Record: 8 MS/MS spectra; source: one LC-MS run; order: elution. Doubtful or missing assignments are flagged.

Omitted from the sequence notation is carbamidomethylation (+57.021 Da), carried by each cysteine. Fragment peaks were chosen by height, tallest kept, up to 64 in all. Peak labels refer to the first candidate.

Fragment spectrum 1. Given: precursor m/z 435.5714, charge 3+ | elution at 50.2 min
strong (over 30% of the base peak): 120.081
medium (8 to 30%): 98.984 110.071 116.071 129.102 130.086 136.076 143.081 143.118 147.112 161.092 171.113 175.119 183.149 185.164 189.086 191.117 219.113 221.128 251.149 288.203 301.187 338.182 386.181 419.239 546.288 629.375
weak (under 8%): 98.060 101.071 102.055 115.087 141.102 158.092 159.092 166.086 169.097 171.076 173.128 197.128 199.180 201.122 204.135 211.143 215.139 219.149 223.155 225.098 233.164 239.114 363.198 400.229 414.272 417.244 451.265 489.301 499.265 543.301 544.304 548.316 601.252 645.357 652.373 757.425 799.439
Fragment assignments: 110.071 immonium H | 120.081 immonium F | 129.102 y1-H2O | 130.086 y1-NH3 | 147.112 y1 | 161.092 a2 | 171.076 b2-H2O | 189.086 b2 | 204.135 y2 | 301.187 y3 | 386.181 internal-FTH | 400.229 y7^2 | 414.272 y4 | 499.265 internal-FTHL | 652.373 y6 | 799.439 y7
Peptide call: STFAVFTHLPGK
Reliability: near certain
Species: Homo sapiens
Probable co-eluting peptide: ISHLPLVEELR [z=3] - 175.119 y1 | 201.122 b2 | 288.203 y2 | 338.182 b3 | 417.244 y3 | 451.265 b4 | 546.288 y4 | 548.316 b5 | 645.357 y5

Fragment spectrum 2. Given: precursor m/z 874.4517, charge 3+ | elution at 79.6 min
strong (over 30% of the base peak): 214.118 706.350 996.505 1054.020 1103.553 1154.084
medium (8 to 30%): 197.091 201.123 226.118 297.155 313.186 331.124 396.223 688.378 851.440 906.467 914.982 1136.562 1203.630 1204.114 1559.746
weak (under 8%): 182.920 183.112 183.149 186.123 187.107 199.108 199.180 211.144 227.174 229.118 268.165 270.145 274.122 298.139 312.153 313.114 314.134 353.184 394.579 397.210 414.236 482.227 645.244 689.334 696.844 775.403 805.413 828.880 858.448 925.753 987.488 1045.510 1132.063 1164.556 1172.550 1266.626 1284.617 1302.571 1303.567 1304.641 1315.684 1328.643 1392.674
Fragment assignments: no ion series assigned
Peptide call: no peptide assigned

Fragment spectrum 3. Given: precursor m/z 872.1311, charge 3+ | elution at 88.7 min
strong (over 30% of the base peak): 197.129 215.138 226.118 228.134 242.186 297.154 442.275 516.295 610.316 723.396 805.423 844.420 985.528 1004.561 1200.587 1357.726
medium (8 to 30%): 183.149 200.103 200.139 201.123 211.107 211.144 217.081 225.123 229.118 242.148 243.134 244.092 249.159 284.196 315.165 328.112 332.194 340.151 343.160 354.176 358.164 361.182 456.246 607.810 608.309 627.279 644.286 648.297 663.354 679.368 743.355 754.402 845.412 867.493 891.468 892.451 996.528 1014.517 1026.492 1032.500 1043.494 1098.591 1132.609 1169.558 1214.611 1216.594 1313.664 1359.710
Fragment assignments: no ion series assigned
Peptide call: no confident match

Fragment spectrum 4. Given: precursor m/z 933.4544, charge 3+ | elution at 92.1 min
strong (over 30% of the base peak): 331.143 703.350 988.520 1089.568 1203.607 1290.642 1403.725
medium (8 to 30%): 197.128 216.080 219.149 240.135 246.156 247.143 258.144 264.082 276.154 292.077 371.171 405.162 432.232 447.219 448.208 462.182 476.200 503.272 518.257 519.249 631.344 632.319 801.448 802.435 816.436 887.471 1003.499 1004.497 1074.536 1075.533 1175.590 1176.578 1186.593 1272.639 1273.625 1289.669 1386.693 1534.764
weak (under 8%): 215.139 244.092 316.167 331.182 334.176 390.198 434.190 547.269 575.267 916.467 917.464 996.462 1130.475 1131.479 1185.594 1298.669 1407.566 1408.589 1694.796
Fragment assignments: no ion series assigned
Peptide call: no reliable match

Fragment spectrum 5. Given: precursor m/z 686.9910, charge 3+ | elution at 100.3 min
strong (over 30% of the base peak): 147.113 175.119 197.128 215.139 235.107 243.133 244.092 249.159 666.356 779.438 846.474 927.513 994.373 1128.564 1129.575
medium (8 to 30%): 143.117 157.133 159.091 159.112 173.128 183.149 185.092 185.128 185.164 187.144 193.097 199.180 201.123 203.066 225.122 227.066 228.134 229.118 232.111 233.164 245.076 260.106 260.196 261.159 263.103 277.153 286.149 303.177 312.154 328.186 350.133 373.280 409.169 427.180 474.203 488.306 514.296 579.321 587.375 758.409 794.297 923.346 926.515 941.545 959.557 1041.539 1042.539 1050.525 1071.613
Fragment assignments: no ion series assigned
Peptide call: no peptide assigned

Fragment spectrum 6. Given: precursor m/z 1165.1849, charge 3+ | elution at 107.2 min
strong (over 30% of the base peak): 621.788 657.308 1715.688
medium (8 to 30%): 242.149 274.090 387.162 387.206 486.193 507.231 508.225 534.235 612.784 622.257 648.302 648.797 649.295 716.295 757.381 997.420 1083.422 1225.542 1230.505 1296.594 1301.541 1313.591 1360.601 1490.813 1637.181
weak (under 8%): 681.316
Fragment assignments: no ion series assigned
Peptide call: no reliable match

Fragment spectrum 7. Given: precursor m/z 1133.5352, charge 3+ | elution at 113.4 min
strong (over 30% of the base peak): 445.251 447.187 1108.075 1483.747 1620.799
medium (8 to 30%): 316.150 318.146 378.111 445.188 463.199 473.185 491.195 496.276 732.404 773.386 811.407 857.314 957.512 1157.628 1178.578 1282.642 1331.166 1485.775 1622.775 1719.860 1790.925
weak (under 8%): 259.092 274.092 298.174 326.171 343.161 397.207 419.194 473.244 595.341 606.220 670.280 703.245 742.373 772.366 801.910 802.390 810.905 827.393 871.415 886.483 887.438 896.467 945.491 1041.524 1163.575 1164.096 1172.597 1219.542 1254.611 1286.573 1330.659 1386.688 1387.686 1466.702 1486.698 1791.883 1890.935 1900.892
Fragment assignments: no ion series assigned
Peptide call: no confident match

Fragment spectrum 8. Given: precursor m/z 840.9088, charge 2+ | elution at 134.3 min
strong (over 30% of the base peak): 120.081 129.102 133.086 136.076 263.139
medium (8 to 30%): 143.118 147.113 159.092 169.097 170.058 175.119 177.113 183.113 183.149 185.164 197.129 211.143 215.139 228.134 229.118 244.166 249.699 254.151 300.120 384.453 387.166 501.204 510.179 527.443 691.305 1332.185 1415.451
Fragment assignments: no ion series assigned
Peptide call: no reliable match

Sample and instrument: Taxon: Homo sapiens. Cells lysed in urea/thiourea/CHAPS buffer, proteins stacked in acrylamide gel, in-gel trypsin digestion; label-free LC-MS on Ultimate 3000 RSLC with 2 h gradient and Q Exactive Plus, data-dependent top10; MaxQuant LFQ. Recorded for this sample: strain: RT-112; material: cultured cells; genotype: HDAC5 overexpression (lentiviral); health: urothelial carcinoma; medium: DMEM GlutaMAX with 10% fetal calf serum. Protein digestion was performed with trypsin. Fragmentation mode: HCD.